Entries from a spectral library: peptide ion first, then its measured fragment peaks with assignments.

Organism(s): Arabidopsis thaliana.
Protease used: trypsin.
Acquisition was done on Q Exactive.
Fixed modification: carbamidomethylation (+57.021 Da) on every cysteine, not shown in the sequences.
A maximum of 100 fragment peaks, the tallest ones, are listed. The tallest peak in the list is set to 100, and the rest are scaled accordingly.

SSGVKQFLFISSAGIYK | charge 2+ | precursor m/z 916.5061
310.188=33
331.161=12 "b4"
480.286=16 "y4"
497.775=8 "b9++"
517.309=4
536.293=3
551.311=7 "y5"
554.311=6 "b10++"
569.302=12 "b6-H2O"
587.318=30 "b6"
598.327=4
638.358=15 "y6"
664.383=5
725.388=36 "y7"
734.387=17 "b7"
751.430=26 "y13++"
829.463=10 "y15++"
838.475=20 "y8"
847.470=15 "b8"
907.990=21 "parent-NH3++"
985.540=53 "y9"
994.538=25 "b9"
1025.612=6
1098.622=57 "y10"
1107.628=23 "b10"
1245.693=100 "y11"
1356.714=31 "y12-NH3"
1373.751=99 "y12"
1409.748=22 "b14"
1501.838=43 "y13"
Match probability: 0.99

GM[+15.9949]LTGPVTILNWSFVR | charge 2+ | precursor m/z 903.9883
419.198=5 "b4"
458.210=3 "b5-H2O"
476.222=4 "b5"
481.230=4
508.286=6 "y4"
694.373=5 "y5"
715.385=5
742.845=5
808.409=13 "y6"
921.500=29 "y7"
1034.584=25 "y8"
1135.639=48 "y9"
1281.596=8
1331.750=76 "y11"
1388.775=100 "y12"
1489.814=73 "y13"
Match probability: 0.99

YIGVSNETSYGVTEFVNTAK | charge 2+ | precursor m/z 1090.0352
405.242=9
433.240=14 "b4"
487.212=3
532.321=6
555.274=1
577.227=1
617.283=3
679.376=7 "y6"
746.345=4 "b7-NH3"
763.361=3 "b7"
785.318=2
803.337=2
808.416=6 "y7"
821.331=2
865.410=2 "y16-NH3++"
909.472=24 "y8"
1008.539=8 "y9"
1065.561=40 "y10"
1228.630=30 "y11"
1315.658=48 "y12"
1416.706=59 "y13"
1545.746=20 "y14"
1641.776=9 "y15-H2O"
1659.791=28 "y15"
1729.798=13 "b16-NH3"
1746.821=100 "b16"
1902.910=25 "y18"
Match probability: 0.99

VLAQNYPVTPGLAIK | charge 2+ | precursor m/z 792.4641
339.206=8 "int(PGLA)"
448.280=4 "y9++"
452.302=5
477.212=4 "int(AQNY)"
481.282=3
509.273=4 "b5-NH3"
526.299=3 "b5"
545.275=2
565.341=3 "int(PVTPGL)"
590.292=3
598.395=37 "y6"
607.871=3
627.321=2
636.370=6
641.860=4 "y12-H2O++"
644.339=3
672.342=3 "b6-NH3"
689.365=6 "b6"
699.447=17 "y7"
749.464=5
772.413=2
798.520=4 "y8"
895.566=100 "y9"
1058.629=25 "y10"
1172.672=30 "y11"
1283.703=7 "y12-NH3"
1371.774=14 "y13"
Match probability: 0.99